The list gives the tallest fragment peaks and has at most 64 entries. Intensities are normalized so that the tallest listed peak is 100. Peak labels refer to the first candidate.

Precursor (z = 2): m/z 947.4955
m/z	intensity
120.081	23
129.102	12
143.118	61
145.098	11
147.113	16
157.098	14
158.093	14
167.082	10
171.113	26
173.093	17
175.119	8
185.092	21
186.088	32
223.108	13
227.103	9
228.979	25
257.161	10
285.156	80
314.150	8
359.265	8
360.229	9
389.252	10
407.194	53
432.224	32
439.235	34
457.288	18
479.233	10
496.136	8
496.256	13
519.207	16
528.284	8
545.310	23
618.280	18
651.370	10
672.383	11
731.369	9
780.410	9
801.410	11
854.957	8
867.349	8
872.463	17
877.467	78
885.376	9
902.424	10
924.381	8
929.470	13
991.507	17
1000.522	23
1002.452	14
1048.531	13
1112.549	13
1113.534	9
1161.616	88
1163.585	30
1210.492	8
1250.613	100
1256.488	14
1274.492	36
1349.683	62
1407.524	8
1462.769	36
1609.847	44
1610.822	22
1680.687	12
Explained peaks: {"147.11": "y1", "457.29": "y4", "672.38": "y6", "872.46": "y8", "1000.52": "y9", "1163.59": "y10", "1250.61": "y11", "1349.68": "y12", "1462.77": "y13", "1609.85": "y14", "854.96": "y15 2+", "186.09": "b2", "285.16": "b3", "432.22": "b4", "545.31": "b5", "129.10": "y1-H2O", "528.28": "b5-NH3", "158.09": "a2", "257.16": "a3", "143.12": "internal AV-CO", "171.11": "internal AV", "360.23": "internal VFL", "120.08": "imm. F"}
What it could be:
1. NAVFLVSYQAENTPGRK (99%)
Modifications: none | Mass error: +1.0 ppm | Share of listed intensity explained: 49% | Cleavages seen: 11 of 16 | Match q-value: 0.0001 | Observed mass: 1892.976 Da

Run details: Conditions of this sample: organism: Metallosphaera javensis; material: whole cells; treatment: none (host monoculture). Enzymatic digestion was performed using trypsin. Acquisition: HCD on Orbitrap Exploris 480.